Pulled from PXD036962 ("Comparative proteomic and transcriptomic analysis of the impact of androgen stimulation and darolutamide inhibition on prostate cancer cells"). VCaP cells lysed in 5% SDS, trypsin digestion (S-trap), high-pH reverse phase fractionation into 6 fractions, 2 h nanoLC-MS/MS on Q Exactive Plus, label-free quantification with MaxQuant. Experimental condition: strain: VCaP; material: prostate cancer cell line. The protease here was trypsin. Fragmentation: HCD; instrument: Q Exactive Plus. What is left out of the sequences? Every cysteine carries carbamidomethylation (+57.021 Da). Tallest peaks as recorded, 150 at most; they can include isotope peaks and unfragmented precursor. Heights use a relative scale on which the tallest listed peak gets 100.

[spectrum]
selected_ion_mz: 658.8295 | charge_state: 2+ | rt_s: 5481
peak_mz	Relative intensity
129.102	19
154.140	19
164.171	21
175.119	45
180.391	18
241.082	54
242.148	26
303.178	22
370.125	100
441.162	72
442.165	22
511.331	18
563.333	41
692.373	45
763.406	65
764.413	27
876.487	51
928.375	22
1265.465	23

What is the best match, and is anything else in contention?
[Gln->pyro-Glu]-QEEALAEFLQR (almost certain, 99%)

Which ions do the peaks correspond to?
y1 (175.119) | y2 (303.178) | y4 (563.333) | y5 (692.373) | y6 (763.406) | y7 (876.487) | b2 (241.082) | b3 (370.125) | b4 (441.162) | internal LQ (242.148) | b4 M+1 (442.165) | y6 M+1 (764.413)